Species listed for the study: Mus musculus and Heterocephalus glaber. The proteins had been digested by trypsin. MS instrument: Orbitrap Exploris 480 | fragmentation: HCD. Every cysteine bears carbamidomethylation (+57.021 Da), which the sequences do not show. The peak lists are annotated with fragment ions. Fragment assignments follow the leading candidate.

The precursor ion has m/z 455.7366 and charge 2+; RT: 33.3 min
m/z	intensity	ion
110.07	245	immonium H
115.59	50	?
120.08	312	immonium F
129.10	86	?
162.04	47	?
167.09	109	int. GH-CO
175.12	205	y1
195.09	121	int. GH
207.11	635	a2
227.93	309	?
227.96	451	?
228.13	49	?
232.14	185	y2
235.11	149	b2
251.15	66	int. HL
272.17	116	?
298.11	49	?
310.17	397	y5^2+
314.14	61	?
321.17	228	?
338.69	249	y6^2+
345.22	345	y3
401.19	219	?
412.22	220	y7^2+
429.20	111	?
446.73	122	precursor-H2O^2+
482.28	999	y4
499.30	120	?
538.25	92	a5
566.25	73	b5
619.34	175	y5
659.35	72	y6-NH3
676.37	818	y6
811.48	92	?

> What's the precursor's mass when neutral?
909.459 Da, which is the difference m/z − 1.00728 multiplied by 2.

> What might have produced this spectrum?
SFGHHLGR (prob. 0.99)

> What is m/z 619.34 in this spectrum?
m/z 619.34 is identified as y5, representing the last 5 residues (HHLGR), charge 1+.